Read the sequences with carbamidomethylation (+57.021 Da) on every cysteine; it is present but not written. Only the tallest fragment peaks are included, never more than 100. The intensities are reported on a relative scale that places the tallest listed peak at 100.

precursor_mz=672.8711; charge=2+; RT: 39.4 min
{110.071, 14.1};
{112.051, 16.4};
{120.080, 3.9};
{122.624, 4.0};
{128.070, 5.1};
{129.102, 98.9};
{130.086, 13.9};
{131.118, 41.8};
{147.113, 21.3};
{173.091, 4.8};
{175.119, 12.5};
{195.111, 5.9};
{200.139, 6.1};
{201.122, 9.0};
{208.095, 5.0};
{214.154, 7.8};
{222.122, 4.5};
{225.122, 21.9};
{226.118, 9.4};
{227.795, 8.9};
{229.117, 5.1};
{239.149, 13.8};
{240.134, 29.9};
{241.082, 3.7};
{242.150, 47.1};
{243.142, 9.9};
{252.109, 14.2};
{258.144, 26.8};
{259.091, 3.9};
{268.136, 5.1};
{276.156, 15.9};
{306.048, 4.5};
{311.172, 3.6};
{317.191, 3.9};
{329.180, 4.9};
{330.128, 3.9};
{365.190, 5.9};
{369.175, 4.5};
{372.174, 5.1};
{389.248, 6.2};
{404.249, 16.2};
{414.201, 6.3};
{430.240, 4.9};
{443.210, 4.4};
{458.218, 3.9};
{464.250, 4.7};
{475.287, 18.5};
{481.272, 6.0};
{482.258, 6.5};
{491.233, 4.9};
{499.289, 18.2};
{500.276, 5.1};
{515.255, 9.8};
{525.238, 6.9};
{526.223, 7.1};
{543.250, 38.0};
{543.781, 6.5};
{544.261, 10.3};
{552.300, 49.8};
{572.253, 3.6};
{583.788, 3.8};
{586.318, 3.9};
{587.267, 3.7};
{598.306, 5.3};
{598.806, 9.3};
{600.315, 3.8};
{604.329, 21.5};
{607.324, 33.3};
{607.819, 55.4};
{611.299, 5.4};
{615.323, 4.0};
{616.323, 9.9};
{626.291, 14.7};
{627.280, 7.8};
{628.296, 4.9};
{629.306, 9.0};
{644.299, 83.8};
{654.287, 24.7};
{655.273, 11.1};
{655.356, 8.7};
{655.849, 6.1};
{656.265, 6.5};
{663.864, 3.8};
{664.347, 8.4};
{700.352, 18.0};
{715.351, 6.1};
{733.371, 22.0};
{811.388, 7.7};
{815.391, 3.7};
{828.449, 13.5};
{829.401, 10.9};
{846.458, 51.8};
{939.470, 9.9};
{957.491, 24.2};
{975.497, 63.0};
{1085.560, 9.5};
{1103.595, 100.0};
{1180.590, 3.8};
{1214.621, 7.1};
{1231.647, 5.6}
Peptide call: IQKELEEAKEK (prob. 0.99)
Elemental formula: C58H101N15O21 | Precursor mass error: -1.5 ppm | Cleavages seen: 10 of 10 | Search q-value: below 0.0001 | Protein match: Nuclear cap-binding protein subunit 1 (Ncbp1, Q3UYV9) | Observed mass: 1343.728 Da
Labelled peaks:
| m/z | ion |
|---|---|
| 129.102 | y1-H2O |
| 130.086 | y1-NH3 |
| 147.113 | y1 |
| 200.139 | internal AK |
| 214.154 | a2 |
| 225.122 | b2-NH3 |
| 241.082 | internal EE-H2O |
| 242.150 | b2 |
| 258.144 | y2-H2O |
| 259.091 | internal EE |
| 276.156 | y2 |
| 311.172 | internal EAK-H2O |
| 329.180 | internal EAK |
| 330.128 | internal EEA |
| 372.174 | internal ELE |
| 404.249 | y3 |
| 443.210 | internal LEEA |
| 475.287 | y4 |
| 481.272 | b4-H2O |
| 482.258 | b4-NH3 |
| 499.289 | b4 |
| 543.781 | y9-NH3^2 |
| 552.300 | y9^2 |
| 586.318 | y5-H2O |
| 604.329 | y5 |
| 607.324 | y10-H2O^2 |
| 607.819 | y10-NH3^2 |
| 616.323 | y10^2 |
| 663.864 | precursor-H2O^2 |
| 733.371 | y6 |
| 828.449 | y7-H2O |
| 846.458 | y7 |
| 957.491 | y8-H2O |
| 975.497 | y8 |
| 1103.595 | y9 |
| 1214.621 | y10-NH3 |
| 1231.647 | y10 |

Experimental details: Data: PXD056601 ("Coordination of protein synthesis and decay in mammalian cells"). Sample organism: Mus musculus. Digestion of the proteins employed trypsin. Instrument: Orbitrap Exploris 480; fragmentation: HCD.